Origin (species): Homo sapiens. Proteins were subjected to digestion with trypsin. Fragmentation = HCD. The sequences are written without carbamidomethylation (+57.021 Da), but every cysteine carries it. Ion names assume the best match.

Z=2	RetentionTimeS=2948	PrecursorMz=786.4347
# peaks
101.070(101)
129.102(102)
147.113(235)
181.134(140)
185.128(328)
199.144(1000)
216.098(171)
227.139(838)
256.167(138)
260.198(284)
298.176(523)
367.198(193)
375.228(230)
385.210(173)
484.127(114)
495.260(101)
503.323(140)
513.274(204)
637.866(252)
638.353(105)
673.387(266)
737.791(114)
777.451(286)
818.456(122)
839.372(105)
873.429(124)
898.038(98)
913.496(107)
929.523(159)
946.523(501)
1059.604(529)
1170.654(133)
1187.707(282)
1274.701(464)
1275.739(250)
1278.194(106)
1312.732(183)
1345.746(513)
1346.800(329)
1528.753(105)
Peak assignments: 147.11 -> y1 | 260.20 -> y2 | 375.23 -> y3 | 503.32 -> y4 | 818.46 -> y7 | 946.52 -> y8 | 1059.60 -> y9 | 1274.70 -> y11 | 1345.75 -> y12 | 227.14 -> b2 | 298.18 -> b3 | 385.21 -> b4 | 513.27 -> b5 | 129.10 -> y1-H2O | 1170.65 -> y10-NH3 | 367.20 -> b4-H2O | 495.26 -> b5-H2O | 199.14 -> a2 | 185.13 -> int(LA) | 216.10 -> int(SQ) | 101.07 -> imm Q
Top candidate: [Acetyl]-ALASQLQDSLKDLK (confidence 0.99)
Molecular formula: C68H118N18O24
Monoisotopic mass: 1570.8566 Da
Matched intensity: 68%
Bond coverage: 10 of 13
Protein match: Vinculin (VCL, P18206)
Species: Homo sapiens
Neutral mass: 1570.855 Da
Residues the ladder does not order: A1-L2, D8-L10